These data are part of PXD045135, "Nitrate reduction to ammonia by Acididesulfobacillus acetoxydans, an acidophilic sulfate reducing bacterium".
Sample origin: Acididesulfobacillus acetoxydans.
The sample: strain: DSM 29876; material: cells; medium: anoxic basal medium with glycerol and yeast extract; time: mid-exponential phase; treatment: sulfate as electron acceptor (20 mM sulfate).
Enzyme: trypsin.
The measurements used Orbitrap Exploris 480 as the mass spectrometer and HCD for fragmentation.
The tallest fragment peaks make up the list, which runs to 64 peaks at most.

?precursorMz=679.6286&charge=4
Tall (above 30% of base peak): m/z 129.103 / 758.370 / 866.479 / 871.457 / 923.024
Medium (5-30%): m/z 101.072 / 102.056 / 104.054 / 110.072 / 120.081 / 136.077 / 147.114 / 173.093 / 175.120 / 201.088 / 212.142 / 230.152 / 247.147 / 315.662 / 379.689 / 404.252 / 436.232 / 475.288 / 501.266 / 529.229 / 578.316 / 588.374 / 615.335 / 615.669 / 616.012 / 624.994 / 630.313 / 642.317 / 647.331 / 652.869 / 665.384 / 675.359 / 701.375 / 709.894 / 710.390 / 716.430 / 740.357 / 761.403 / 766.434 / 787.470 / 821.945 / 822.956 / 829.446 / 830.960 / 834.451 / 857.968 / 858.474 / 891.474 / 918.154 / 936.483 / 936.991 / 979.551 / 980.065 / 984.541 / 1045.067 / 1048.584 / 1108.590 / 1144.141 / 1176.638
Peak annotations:
- imm Q, 101.072
- imm E, 102.056
- imm F, 120.081
- y_1-H2O, 129.103
- y_1, 147.114
- int AE-CO, 173.093
- int AE, 201.088
- b_2-H2O, 212.142
- b_2, 230.152
- b_6++, 315.662
- b_7++, 379.689
- y_3, 404.252
- b_8++, 436.232
- y_4, 475.288
- b_5, 501.266
- y_5, 588.374
- b_6, 630.313
- y_12++, 652.869
- prec-NH3++++, 675.359
- y_13-NH3++, 701.375
- y_13++, 709.894
- y_13++ 13C, 710.390
- y_6, 716.430
- b_7-H2O, 740.357
- b_7, 758.370
- y_14++, 766.434
- y_7, 787.470
- y_15-H2O++, 821.945
- y_23+++, 829.446
- y_15++, 830.960
- b_16++, 834.451
- y_16-NH3++, 857.968
- y_16-NH3++ 13C, 858.474
- y_16++, 866.479
- b_8, 871.457
- b_17++, 891.474
- y_17++, 923.024
- y_18++, 979.551
- b_9, 984.541
- y_9, 1048.584
- y_11, 1176.638
Call: TKAEAEQIIAELNKGANFAQLAKEK, probability 0.99
Modified residues: none
Chemical formula: C119H199N33O39
Monoisotopic mass: 2714.4603 Da
Precursor mass error: +9.2 ppm
Matched intensity: 80%
Cleavages seen: 19 of 24
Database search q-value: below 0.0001